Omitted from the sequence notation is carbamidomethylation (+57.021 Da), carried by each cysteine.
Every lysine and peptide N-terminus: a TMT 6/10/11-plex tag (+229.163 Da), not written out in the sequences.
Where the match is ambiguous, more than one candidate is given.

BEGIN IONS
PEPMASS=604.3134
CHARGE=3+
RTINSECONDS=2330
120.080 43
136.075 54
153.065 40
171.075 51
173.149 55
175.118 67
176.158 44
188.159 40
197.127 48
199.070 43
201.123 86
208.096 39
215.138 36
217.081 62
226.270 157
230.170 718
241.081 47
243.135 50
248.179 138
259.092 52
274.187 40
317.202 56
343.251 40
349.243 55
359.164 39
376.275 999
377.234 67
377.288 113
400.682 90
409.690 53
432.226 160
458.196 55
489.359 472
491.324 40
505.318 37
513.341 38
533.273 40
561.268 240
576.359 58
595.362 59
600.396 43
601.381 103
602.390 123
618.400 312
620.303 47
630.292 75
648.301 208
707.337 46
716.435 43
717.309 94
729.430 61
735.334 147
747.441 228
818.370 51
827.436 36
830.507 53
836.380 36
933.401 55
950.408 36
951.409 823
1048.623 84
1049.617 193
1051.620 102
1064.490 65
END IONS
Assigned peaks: y1+ +K 376.275; y2+ +L 489.359; y3+ +E 618.400; y4+ +E 747.441; b1+ +S 317.202; b2+ +D 432.226; b3+ +E 561.268; b4+ +S 648.301; b5+ +S 735.334; b6+ +T 836.380; b7+ +D 951.409; b8+ +L 1064.490; y3-H2O+ 600.396; y4-H2O+ 729.430; b4-H2O+ 630.292; b6-H2O+ 818.370; b7-H2O+ 933.401; a3+ 533.273; a4+ 620.303; a5+ 707.337; internal-ES-H2O 199.070; internal-LE-CO 215.138; internal-ES 217.081; internal-EE-H2O 241.081; internal-LE 243.135; internal-EE 259.092; whole tag 230.170
Proposed peptides:
  SDESSTDLEELK: 99%
Modified residues: only the fixed ones
Elemental formula: C70[13C]8H129N15[15N]2O31
Calculated monoisotopic mass: 1809.9249 Da
Share of listed intensity explained: 67%
Bonds covered: 11 of 11
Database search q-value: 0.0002
Protein match: Protein spire homolog 1 (SPIRE1, Q08AE8)
Organism: Homo sapiens
Precursor neutral mass: 1809.918 Da

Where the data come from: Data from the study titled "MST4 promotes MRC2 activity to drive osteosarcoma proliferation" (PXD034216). Sample species: Homo sapiens. Conditions of this sample: strain: SaOS-2; material: osteosarcoma cells; tmt mix: MST4 overexpression and empty vector control, three replicates each. Proteolytic enzyme: trypsin. Run on Orbitrap Fusion, fragmented with HCD.